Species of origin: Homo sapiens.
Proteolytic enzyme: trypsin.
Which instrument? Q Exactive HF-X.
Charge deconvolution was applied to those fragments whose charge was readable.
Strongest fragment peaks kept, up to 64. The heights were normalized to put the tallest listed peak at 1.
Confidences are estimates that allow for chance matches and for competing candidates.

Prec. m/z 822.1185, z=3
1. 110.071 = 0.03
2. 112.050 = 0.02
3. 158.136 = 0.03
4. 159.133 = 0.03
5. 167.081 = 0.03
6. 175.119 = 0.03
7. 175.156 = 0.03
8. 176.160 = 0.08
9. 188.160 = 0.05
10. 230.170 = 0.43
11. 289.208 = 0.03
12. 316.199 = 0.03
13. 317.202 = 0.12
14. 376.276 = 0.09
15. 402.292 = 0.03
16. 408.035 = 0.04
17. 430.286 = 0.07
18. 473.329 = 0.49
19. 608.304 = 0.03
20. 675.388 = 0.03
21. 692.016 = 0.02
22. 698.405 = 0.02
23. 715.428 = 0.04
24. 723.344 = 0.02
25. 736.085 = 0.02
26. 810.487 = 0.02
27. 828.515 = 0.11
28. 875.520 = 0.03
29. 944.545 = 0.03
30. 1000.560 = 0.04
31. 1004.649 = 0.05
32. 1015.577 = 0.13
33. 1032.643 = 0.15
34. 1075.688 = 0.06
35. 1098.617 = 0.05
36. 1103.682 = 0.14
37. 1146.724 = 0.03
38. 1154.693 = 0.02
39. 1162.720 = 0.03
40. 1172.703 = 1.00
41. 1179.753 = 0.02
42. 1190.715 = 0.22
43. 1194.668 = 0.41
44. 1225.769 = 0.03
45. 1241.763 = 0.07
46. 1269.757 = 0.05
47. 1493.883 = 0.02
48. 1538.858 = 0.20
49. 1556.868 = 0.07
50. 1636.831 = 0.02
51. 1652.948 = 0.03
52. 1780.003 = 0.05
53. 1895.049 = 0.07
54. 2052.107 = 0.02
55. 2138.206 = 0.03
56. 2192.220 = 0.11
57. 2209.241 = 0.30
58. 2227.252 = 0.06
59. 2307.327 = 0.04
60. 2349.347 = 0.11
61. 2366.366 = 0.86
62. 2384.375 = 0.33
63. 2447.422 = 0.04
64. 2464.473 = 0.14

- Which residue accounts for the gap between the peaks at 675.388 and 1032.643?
  A gap of 357.255 fits lysine (K) with a TMT 6/10/11-plex tag, residue mass 357.258.

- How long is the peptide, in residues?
  17 amino acid residues.

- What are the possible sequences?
  [TMT6plex]-SISASK[TMT6plex]AS[Phospho]PPGDLQNPK[TMT6plex] [0.99]

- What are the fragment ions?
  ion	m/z
y_1	376.276
y_2	473.329
y_4	715.428
y_5	828.515
y_7	1000.560
y_9	1194.668
b_1	317.202
b_2	430.286
b_5	675.388
b_6	1032.643
b_7	1103.682
b_12	1636.831
y_4-NH3	698.405
b_8-H3PO4	1172.703
b_9-H3PO4	1269.757
b_12-H3PO4	1538.858
b_14-H3PO4	1780.003
a_1	289.208
a_2	402.292
a_6	1004.649
a_7	1075.688
PPGDLQ internal	608.304
whole tag	230.170

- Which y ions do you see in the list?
  y1, y2, y4, y5, y7 and y9.

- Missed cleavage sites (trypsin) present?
  Missed cleavages: 1; C-terminal to K6.

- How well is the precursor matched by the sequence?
  The calculated m/z equals 822.1187; accordingly, the error equals -0.3 ppm.